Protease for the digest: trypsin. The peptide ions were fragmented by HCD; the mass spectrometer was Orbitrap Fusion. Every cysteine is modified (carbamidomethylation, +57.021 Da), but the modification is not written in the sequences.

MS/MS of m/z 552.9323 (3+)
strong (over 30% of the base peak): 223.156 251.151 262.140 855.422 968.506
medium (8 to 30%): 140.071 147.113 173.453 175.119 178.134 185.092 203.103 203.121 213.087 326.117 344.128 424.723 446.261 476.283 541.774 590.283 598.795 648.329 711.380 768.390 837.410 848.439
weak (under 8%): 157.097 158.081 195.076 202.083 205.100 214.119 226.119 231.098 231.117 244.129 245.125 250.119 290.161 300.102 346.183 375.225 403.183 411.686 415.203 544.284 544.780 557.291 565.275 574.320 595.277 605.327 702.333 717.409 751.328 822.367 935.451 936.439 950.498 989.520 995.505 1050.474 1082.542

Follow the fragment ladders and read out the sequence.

The precursor appears at m/z 552.9323 with charge 3+; its neutral mass is 1655.775 Da.

y ladder, read from the C-terminal end, beginning with water plus a proton (19.018):
y1 147.113: +128.095 = K
y2 262.140: +115.027 = D
y3 375.225: +113.085 = L/I
y4 446.261: +71.036 = A
y5 574.320: +128.059 = Q
y6 711.380: +137.060 = H
y7 848.439: +137.059 = H
y8 995.505: +147.066 = F
y9 1082.542: +87.037 = S
End of the y ladder to MH+: 574.24 = a gap of unknown composition

Together the steps give [574.24 Da]SFHHQALDK, with each open stretch written as its mass. L stands for leucine or isoleucine, which have the same mass.

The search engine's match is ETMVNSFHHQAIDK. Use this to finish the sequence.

574.24: ETMVN, 574.242 by calculation
Peptide mass: 1655.773 Da (calculated).

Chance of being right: 85%
Other contenders: ETMVNSFHHQALDK - 15%
Fragment ions (top candidate):
147.113  y1
203.103  a2
213.087  b2-H2O
231.098  b2
244.129  y2-H2O
262.140  y2
344.128  b3-H2O
375.225  y3
403.183  int. HHQ
424.723  y7++
446.261  y4
541.774  y9++
557.291  y5-NH3
574.320  y5
590.283  y10-NH3++
598.795  y10++
648.329  y11++
711.380  y6
848.439  y7
995.505  y8
1082.542  y9
Likely interfering peptide: HLSYETISR, charge 2, m/z 553.29; its peaks: y1 175.119, b2 251.151, y4 476.283, y5 605.327, y6 768.390, y7 855.422, y8 968.506